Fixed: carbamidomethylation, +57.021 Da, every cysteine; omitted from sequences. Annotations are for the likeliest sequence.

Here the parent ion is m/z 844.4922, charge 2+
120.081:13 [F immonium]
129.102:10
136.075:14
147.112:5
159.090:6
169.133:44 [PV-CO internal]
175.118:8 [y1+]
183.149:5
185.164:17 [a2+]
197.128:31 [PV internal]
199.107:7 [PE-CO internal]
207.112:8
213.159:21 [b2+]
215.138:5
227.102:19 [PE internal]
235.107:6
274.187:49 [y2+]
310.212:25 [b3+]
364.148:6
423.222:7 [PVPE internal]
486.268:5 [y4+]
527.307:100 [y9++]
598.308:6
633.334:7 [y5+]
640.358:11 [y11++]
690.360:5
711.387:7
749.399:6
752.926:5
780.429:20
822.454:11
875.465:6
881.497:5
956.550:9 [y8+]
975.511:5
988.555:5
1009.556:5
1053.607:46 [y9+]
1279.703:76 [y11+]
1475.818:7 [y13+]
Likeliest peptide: VLPVPEPPLIFPDVR - very high, 99%
Mods: none | Error: -0.6 ppm | Intensity explained: 77% | From protein: 2-hydroxyacyl-CoA lyase (100123260, A0A7M7G927) | Residues: 177-191

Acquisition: The sample was sourced from Nasonia vitripennis. For digestion, trypsin was used. Instrument | Q Exactive HF.